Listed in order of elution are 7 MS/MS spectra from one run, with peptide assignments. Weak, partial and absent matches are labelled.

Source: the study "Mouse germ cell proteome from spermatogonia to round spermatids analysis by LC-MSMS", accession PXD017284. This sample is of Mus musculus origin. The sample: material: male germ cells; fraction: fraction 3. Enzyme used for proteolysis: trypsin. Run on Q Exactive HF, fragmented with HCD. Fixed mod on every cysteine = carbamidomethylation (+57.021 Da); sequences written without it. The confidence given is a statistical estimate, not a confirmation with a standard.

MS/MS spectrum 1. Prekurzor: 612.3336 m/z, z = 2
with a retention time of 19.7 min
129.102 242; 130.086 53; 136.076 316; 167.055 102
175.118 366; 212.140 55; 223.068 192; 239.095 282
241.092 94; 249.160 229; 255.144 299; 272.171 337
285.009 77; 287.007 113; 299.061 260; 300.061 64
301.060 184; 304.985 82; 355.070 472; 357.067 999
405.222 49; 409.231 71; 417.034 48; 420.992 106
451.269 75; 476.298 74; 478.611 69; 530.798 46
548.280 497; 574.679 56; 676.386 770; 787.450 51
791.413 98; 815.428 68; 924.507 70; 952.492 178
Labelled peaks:
136.076 → Y immonium
175.118 → y(1)
249.160 → a(2)
255.144 → y(2)-NH3
272.171 → y(2)
405.222 → int(PAVH)
409.231 → y(3)
530.798 → y(9)^2
548.280 → b(4)
676.386 → y(6)
791.413 → y(7)
924.507 → a(8)
952.492 → b(8)
Possible sequences: {"YLRDPAVHPR": "very high, 99%"}
Molecular formula: C55H86N18O14; Calculated mass: 1222.6571 Da; Error: -3.6 ppm; Share of listed intensity explained: 47%; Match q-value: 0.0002; From protein: Nucleoporin NUP188 (Nup188, Q6ZQH8); Taxon: Mus musculus; Precursor neutral mass: 1222.653 Da

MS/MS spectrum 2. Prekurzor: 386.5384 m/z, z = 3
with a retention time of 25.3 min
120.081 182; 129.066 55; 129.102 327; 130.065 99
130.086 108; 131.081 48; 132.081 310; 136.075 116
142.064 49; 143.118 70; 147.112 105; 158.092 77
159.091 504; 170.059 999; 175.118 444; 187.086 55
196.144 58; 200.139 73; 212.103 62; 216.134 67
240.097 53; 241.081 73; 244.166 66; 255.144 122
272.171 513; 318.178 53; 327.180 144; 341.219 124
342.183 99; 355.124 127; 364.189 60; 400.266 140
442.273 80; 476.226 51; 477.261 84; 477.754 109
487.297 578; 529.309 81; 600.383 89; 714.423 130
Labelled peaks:
158.092 → y(1)-NH3
159.091 → W immonium
175.118 → y(1)
216.134 → int(SK)
255.144 → y(2)-NH3
272.171 → y(2)
400.266 → y(3)
477.261 → y(8)-H2O^2
477.754 → y(8)-NH3^2
487.297 → y(4)
600.383 → y(5)
714.423 → y(6)
Possible sequences: {"WQENISKPR": "very high, 99%"}
Molecular formula: C51H80N16O15; Calculated mass: 1156.5989 Da; Error: -4.8 ppm; Share of listed intensity explained: 43%; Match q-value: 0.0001; Precursor neutral mass: 1156.593 Da

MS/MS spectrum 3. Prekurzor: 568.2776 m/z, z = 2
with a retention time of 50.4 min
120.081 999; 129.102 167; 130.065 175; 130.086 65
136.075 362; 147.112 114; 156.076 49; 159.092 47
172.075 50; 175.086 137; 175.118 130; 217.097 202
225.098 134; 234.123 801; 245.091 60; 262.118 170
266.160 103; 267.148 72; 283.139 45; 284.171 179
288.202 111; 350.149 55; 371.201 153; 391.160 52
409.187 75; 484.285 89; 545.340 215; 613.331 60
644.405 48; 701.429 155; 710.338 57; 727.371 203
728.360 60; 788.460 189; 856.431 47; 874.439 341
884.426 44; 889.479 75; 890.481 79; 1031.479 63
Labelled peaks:
120.081 → F immonium
129.102 → y(1)-H2O
130.086 → y(1)-NH3
147.112 → y(1)
225.098 → int(SH)
234.123 → a(2)
245.091 → b(2)-NH3
262.118 → b(2)
266.160 → y(2)-H2O
267.148 → y(2)-NH3
284.171 → y(2)
371.201 → y(3)
391.160 → int(FNE)
409.187 → b(3)
484.285 → y(4)
613.331 → y(5)
710.338 → y(6)-NH3
727.371 → y(6)
856.431 → y(7)-H2O
874.439 → y(7)
Possible sequences: {"NFFNELSHK": "very high, 99%"}
Molecular formula: C52H74N14O15; Calculated mass: 1134.5458 Da; Error: -4.5 ppm; Share of listed intensity explained: 63%; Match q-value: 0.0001; From protein: Condensin complex subunit 1 (Ncapd2, Q8K2Z4); Taxon: Mus musculus; Precursor neutral mass: 1134.541 Da

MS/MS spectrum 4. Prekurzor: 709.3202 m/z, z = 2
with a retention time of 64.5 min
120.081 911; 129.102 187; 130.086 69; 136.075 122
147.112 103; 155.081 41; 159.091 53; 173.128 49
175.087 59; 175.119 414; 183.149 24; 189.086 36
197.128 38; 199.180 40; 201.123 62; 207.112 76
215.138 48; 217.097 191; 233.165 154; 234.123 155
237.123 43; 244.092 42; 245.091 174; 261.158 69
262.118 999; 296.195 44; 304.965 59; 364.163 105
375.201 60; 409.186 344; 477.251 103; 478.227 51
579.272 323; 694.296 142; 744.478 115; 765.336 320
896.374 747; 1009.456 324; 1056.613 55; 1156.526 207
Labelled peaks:
120.081 → F immonium
175.119 → y(1)
189.086 → int(TS)
233.165 → int(FI-CO)
234.123 → a(2)
245.091 → b(2)-NH3
261.158 → int(FI)
262.118 → b(2)
375.201 → int(NFI)
409.186 → b(3)
478.227 → y(4)
579.272 → y(5)
694.296 → y(6)
765.336 → y(7)
896.374 → y(8)
1009.456 → y(9)
1156.526 → y(10)
Possible sequences: {"FNFIMADTTSDR": "very high, 99%"}
Molecular formula: C61H92N16O21S; Calculated mass: 1416.6344 Da; Error: -6.0 ppm; Share of listed intensity explained: 76%; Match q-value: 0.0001; From protein: DDB1- and CUL4-associated factor 4 (Dcaf4, A0A1Y7VNZ0); Taxon: Mus musculus; Precursor neutral mass: 1416.626 Da

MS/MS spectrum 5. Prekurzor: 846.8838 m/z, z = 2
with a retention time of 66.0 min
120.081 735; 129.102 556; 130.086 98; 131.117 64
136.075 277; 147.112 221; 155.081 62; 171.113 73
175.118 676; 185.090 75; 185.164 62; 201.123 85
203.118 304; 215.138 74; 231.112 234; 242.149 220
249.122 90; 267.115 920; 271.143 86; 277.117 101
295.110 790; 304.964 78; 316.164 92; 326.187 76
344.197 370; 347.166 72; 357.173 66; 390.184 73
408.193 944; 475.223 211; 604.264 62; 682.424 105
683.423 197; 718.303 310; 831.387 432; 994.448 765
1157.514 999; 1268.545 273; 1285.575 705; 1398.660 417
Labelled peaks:
120.081 → F immonium
136.075 → Y immonium
175.118 → y(1)
231.112 → b(2)-CH4SO
242.149 → int(LQ)
267.115 → a(2)
295.110 → b(2)
344.197 → b(3)-CH4SO
347.166 → y(3)
357.173 → int(LNE)
390.184 → b(3)-H2O
408.193 → b(3)
475.223 → y(4)
604.264 → y(5)
718.303 → y(6)
831.387 → y(7)
994.448 → y(8)
1157.514 → y(9)
1268.545 → y(10)-NH3
1285.575 → y(10)
1398.660 → y(11)
Possible sequences: {"M[Oxidation]FLQYYLNEQGDR": "very high, 99%"}
Molecular formula: C75H109N19O24S; Calculated mass: 1691.7614 Da; Error: -4.9 ppm; Share of listed intensity explained: 79%; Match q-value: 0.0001; From protein: H/ACA ribonucleoprotein complex subunit 3 (Nop10, Q9CQS2); Taxon: Mus musculus; Precursor neutral mass: 1691.753 Da

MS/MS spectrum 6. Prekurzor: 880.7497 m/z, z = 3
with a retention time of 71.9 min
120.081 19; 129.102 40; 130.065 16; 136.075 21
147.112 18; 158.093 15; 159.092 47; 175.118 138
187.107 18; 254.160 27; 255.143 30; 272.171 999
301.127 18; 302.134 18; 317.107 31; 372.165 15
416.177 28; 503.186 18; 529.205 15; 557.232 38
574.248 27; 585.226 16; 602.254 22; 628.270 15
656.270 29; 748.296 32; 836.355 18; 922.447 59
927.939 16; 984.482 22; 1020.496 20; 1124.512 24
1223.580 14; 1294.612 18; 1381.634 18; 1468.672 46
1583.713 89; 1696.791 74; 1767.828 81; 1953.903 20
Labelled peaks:
158.093 → y(1)-NH3
159.092 → W immonium
175.118 → y(1)
187.107 → b(2)
254.160 → y(2)-H2O
255.143 → y(2)-NH3
272.171 → y(2)
301.127 → int(NW)
302.134 → b(3)
317.107 → int(SDN)
372.165 → int(NWA)
416.177 → b(4)
503.186 → int(SDNW)
585.226 → b(5)-NH3
602.254 → b(5)
656.270 → b(6)-NH3
927.939 → y(17)^2
984.482 → y(18)^2
Possible sequences: {"VSDNWAIDSSAVSDWNVGRPPDPR": "high, 90%"}
Molecular formula: C114H170N34O39; Calculated mass: 2639.2364 Da; Error: -3.5 ppm; Share of listed intensity explained: 68%; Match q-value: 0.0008; Precursor neutral mass: 2639.227 Da

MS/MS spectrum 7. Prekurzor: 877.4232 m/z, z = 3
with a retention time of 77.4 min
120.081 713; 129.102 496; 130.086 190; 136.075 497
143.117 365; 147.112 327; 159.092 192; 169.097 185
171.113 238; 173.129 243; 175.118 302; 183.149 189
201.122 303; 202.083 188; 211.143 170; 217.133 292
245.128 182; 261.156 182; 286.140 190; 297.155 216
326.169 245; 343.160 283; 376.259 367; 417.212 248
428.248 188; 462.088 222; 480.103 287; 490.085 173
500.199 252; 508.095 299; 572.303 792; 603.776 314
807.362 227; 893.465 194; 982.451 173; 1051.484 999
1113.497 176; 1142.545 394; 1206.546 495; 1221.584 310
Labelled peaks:
120.081 → F immonium
129.102 → y(1)-H2O
130.086 → y(1)-NH3
147.112 → y(1)
169.097 → b(2)-H2O
297.155 → b(3)-H2O
428.248 → int(LSNL)
500.199 → int(PSGEE)
807.362 → y(7)
982.451 → b(10)
1051.484 → y(9)
1221.584 → y(11)
Possible sequences: {"VSQPSGEEPALSNLGLPFSSFDHSK": "low, 60%"}
Precursor neutral mass: 2629.248 Da